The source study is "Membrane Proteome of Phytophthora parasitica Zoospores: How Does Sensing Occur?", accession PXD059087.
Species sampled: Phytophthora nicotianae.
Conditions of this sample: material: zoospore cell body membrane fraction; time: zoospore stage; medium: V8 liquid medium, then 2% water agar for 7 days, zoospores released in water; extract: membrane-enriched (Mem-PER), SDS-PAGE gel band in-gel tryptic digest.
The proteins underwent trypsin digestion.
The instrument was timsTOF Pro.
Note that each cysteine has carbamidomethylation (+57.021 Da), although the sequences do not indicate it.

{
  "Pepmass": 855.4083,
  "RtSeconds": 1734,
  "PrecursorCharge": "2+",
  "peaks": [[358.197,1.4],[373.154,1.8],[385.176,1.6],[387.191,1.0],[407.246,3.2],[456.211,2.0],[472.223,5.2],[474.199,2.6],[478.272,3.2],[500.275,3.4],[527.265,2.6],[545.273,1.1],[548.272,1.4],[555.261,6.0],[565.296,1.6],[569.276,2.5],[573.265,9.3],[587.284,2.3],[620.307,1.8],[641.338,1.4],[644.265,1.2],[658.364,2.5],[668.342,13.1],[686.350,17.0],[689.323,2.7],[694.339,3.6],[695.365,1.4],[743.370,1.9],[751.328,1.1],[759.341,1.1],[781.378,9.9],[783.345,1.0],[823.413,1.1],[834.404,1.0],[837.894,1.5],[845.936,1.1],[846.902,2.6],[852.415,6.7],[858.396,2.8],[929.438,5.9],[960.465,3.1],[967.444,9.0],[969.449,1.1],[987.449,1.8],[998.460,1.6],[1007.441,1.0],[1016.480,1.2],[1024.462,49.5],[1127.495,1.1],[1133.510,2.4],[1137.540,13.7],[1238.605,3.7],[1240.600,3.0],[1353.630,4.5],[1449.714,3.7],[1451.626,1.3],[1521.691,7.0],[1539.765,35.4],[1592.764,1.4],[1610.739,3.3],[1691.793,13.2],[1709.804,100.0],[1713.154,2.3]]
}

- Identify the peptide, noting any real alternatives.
  VAWDTIGDASESAM[+15.9949]IK, 0.99

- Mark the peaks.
  internal-AWD = 373.154, internal-DTIG = 387.191, b4 = 472.223, internal-AWDT = 474.199, y4 = 478.272, a5 = 545.273, y5-NH3 = 548.272, b5-H2O = 555.261, y5 = 565.296, y11 2+ = 569.276, b5 = 573.265, b6-H2O = 668.342, b6 = 686.350, y6 = 694.339, b7 = 743.370, y7 = 781.378, precursor-CH4SO 2+ = 823.413, y8-H2O = 834.404, precursor-NH3 2+ = 846.902, y8 = 852.415, b8 = 858.396, b9 = 929.438, y10-CH4SO = 960.465, y9 = 967.444, b10-H2O = 998.460, y10-NH3 = 1007.441, b10 = 1016.480, y10 = 1024.462, b11-H2O = 1127.495, y11 = 1137.540, y12 = 1238.605, y13 = 1353.630, y14-H2O = 1521.691, y15 = 1610.739, precursor = 1709.804